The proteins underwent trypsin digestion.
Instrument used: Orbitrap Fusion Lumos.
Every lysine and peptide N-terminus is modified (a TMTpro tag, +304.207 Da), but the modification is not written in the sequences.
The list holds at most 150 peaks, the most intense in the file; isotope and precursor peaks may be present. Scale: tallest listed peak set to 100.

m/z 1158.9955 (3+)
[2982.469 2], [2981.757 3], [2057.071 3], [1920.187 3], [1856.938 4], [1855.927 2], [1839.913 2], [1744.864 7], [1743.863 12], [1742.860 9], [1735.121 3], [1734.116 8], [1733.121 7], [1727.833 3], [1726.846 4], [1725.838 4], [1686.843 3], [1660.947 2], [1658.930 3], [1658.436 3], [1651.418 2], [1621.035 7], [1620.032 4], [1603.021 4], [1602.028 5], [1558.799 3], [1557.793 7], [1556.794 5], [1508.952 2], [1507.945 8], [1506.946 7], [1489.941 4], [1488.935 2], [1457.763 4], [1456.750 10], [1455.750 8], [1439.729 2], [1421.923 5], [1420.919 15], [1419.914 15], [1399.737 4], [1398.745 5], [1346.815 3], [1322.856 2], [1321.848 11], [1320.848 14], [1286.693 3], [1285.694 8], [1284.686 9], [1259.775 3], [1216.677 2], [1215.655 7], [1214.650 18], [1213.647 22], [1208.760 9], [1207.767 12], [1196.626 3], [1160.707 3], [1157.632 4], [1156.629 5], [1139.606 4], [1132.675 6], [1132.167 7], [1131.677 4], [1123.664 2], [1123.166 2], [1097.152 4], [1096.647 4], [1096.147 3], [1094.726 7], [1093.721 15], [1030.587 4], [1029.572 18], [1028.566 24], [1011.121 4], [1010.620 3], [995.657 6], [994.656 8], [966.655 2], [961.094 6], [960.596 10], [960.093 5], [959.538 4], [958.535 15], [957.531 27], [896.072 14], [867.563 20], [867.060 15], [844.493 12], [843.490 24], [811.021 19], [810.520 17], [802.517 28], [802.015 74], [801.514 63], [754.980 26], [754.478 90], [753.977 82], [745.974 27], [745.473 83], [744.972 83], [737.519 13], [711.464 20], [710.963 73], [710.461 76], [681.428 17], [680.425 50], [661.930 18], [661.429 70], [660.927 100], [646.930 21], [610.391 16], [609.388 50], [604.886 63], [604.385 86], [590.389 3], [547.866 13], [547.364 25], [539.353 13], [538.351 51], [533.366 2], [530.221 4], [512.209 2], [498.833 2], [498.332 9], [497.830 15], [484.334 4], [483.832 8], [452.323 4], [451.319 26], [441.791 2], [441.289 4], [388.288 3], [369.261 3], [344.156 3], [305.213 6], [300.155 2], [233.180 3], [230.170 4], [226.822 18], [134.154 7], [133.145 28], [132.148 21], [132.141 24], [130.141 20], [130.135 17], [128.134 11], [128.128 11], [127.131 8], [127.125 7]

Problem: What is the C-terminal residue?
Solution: Lysine, K.

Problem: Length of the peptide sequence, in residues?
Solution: It contains 26 residues.

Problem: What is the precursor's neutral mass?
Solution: 3473.965 Da, obtained as 3 × (m/z − 1.00728).

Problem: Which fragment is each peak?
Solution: y1 = 451.319, y2 = 538.351, y3 = 609.388, y4 = 680.425, y5 = 843.490, y6 = 957.531, y7 = 1028.566, y8 = 1156.629, y9 = 1213.647, y10 = 1284.686, y12 = 1455.750, y13 = 1556.794, y15 = 1742.860, b1 = 737.519, b1^2+ = 369.261, b3^2+ = 441.289, b4 = 994.656, b4^2+ = 497.830, b5 = 1093.721, b5^2+ = 547.364, b6 = 1207.767, b6^2+ = 604.385, b7 = 1320.848, b7^2+ = 660.927, b8 = 1419.914, b8^2+ = 710.461, b9 = 1506.946, b9^2+ = 753.977, b10 = 1620.032, b10^2+ = 810.520, b11 = 1733.121, b11^2+ = 867.060, b13^2+ = 960.093, b14^2+ = 1010.620, b16^2+ = 1096.147, b17^2+ = 1131.677, y8-NH3 = 1139.606, y9-NH3 = 1196.626, y15-NH3 = 1725.838, b9-H2O = 1488.935, b9-H2O^2+ = 744.972, b10-H2O = 1602.028, b10-H2O^2+ = 801.514, a4 = 966.655, internal IGE = 300.155, internal TGNA = 344.156, tag ion = 305.213, reporter ion = 127.125, reporter ion = 127.131, reporter ion = 128.128, reporter ion = 128.134, reporter ion = 130.135, reporter ion = 130.141, reporter ion = 132.141, reporter ion = 132.148, reporter ion = 133.145, reporter ion = 134.154, b3^2+ 13C = 441.791, y1 13C = 452.323, b4^2+ 13C = 498.332, b4^2+ 13C2 = 498.833, y2 13C = 539.353, b5^2+ 13C = 547.866, b6^2+ 13C = 604.886, y3 13C = 610.391, b7^2+ 13C = 661.429, b7^2+ 13C2 = 661.930, y4 13C = 681.428, b8^2+ 13C = 710.963, b8^2+ 13C2 = 711.464, b9-H2O^2+ 13C = 745.473, b9-H2O^2+ 13C2 = 745.974, b9^2+ 13C = 754.478, b9^2+ 13C2 = 754.980, b10-H2O^2+ 13C = 802.015, b10-H2O^2+ 13C2 = 802.517, b10^2+ 13C = 811.021, y5 13C = 844.493, b11^2+ 13C = 867.563, y6 13C = 958.535, y6 13C2 = 959.538, b13^2+ 13C = 960.596, b13^2+ 13C2 = 961.094, b4 13C = 995.657, b14^2+ 13C = 1011.121, y7 13C = 1029.572, b5 13C = 1094.726, b16^2+ 13C = 1096.647, b16^2+ 13C2 = 1097.152, y8 13C = 1157.632, b6 13C = 1208.760, y9 13C = 1214.650, y9 13C2 = 1215.655, y10 13C = 1285.694, y10 13C2 = 1286.693, b7 13C = 1321.848, b7 13C2 = 1322.856, b8 13C = 1420.919, b8 13C2 = 1421.923, y12 13C = 1456.750, y12 13C2 = 1457.763, b9-H2O 13C = 1489.941, b9 13C = 1507.945, b9 13C2 = 1508.952, y13 13C = 1557.793, y13 13C2 = 1558.799, b10-H2O 13C = 1603.021, b10 13C = 1621.035, y15-NH3 13C = 1726.846, b11 13C = 1734.116, b11 13C2 = 1735.121, y15 13C = 1743.863, y15 13C2 = 1744.864

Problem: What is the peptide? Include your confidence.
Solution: KGSIVNIVSIIGETGNAGQANYAASK, high, 99%

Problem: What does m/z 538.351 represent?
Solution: m/z 538.351, ion y2, the last 2 residues (SK), charge 1+.

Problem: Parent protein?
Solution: 3-oxoacyl-[acyl-carrier-protein] reductase (B9G79_09045, A0A1Z3N8A1), residues 135 to 160.

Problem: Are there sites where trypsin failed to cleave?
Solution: Missed cleavages: 1; C-terminal to K1.

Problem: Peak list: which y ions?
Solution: y1, y2, y3, y4, y5, y6, y7, y8, y9, y10, y12, y13 and y15.